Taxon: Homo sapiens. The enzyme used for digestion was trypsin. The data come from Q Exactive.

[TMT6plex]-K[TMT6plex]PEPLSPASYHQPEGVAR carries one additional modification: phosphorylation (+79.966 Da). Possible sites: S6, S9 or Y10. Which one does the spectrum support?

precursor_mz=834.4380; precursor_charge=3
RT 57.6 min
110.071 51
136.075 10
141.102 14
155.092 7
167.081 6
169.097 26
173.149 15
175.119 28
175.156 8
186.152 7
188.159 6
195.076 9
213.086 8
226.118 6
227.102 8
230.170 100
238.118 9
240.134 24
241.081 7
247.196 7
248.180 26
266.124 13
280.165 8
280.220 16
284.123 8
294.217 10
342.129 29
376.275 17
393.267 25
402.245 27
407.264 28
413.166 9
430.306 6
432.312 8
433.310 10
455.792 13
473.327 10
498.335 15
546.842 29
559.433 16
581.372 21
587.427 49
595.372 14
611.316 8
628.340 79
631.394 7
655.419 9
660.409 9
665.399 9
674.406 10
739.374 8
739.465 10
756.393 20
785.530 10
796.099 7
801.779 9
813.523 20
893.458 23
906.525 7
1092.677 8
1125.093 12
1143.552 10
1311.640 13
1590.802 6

The assignment to S6 agrees with y10 at 1143.552 and y12 at 1311.640, while the assignment to S9 does not. S6 fits y10 at 1143.552 and y12 at 1311.640; the alternative, Y10, fails to. Result: site S6, [TMT6plex]-K[TMT6plex]PEPLS[Phospho]PASYHQPEGVAR.

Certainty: 99%
What each peak is:
* 230.17 = cleaved tag
* 628.34 = y6
* 110.07 = immonium H
* 587.43 = b1
* 546.84 = b6-H3PO4++
* 407.26 = b3++
* 175.12 = y1
* 402.25 = y4
* 169.10 = internal PA
* 893.46 = y8
* 813.52 = b3
* 756.39 = y7
* 559.43 = a1
* 141.10 = internal PA-CO
* 595.37 = b7-H3PO4++
* 266.12 = internal HQ
* 455.79 = b4++
* 1311.64 = y12
* 1143.55 = y10
* 785.53 = a3
* 136.08 = immonium Y
* 294.22 = b1++
* 674.41 = b9-H3PO4++
* 801.78 = parent-H3PO4+++
* 227.10 = internal PE
* 611.32 = y6-NH3
* 284.12 = internal PEG
* 1092.68 = b6-H3PO4
* 739.37 = y7-NH3
* 226.12 = internal QP